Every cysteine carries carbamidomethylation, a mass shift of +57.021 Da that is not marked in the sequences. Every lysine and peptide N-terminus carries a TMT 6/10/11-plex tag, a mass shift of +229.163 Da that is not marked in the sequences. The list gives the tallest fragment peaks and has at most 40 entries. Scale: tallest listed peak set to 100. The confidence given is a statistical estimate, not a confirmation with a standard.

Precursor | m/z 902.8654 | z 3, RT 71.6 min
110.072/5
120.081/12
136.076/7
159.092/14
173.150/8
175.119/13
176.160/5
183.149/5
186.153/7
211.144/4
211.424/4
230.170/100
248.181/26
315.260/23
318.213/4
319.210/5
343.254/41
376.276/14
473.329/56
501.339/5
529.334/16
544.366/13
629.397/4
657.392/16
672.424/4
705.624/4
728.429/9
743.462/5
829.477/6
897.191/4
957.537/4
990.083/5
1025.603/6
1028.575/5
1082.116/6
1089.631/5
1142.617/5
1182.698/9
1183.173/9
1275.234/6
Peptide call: LWQATQANLLRPLTQAQAPK
Probability correct: 99%
Modified residues: only the fixed ones | Chemical formula: C117[13C]8H206N32[15N]2O32 | Calculated monoisotopic mass: 2705.5746 Da | Share of listed intensity explained: 77% | Bonds covered: 14 of 19 | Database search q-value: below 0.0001 | Taxon: Synechococcus elongatus | Precursor neutral mass: 2705.574 Da
Fragment matches:
159.09: Imm-W
183.15: int. PL-28
211.14: int. PL
230.17: cleaved tag
315.26: a1
343.25: b1
376.28: y1
473.33: y2
501.34: a2
529.33: b2
544.37: y3
629.40: a3
657.39: b3
672.42: y4
728.43: b4
743.46: y5
829.48: b5
897.19: prec-17^3
957.54: b6
990.08: y16^2
1025.60: y17^2
1028.58: b7
1082.12: b17^2
1089.63: y18^2
1142.62: b8
1182.70: y9

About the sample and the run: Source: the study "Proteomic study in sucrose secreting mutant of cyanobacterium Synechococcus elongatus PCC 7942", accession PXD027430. This sample is of Synechococcus elongatus PCC 7942 = FACHB-805 origin. Protein pellets digested with trypsin in ammonium bicarbonate/trifluoroethanol after TCEP/iodoacetamide; C18 StageTip cleanup; TMT labelling, pooled, SepPak cleanup; nanoLC C18 125 min gradient; Q Exactive HF-X, top-10 HCD. Conditions of this sample: strain: PCC 7942. Digestion protease: trypsin.